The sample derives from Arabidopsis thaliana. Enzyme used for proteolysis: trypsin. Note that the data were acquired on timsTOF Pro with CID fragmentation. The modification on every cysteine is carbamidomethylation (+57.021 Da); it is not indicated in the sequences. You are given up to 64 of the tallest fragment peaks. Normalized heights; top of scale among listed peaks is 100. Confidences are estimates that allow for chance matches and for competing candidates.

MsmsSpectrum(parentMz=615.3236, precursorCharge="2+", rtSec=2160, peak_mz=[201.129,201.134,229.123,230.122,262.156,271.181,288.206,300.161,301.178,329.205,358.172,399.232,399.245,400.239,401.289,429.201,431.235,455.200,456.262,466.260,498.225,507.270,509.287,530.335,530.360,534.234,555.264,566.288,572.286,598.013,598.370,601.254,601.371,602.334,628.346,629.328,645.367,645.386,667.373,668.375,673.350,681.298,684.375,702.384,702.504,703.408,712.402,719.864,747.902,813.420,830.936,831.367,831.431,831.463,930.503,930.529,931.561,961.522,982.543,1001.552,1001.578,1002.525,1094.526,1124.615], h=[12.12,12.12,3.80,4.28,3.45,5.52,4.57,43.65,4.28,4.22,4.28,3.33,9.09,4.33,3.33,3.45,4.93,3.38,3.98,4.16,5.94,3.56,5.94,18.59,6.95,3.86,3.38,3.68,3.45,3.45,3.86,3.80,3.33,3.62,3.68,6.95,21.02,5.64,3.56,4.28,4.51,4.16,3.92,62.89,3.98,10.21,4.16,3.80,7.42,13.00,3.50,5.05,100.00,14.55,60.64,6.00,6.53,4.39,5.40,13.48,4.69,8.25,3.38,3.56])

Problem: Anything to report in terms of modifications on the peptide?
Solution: Yes, it has deamidation on N7.

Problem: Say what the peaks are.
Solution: {"a2": 201.129, "b2": 229.123, "y2-NH3": 271.181, "y2": 288.206, "b3": 300.161, "b4": 399.232, "y3": 401.289, "y4": 530.335, "y5-NH3": 628.346, "y5": 645.367, "y6-H2O": 684.375, "y6": 702.384, "y7-H2O": 813.420, "y7": 831.431, "y8": 930.503, "y9": 1001.552}

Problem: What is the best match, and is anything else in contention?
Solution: DLAVEGN[Deamidated]EIIR
Probability: 99%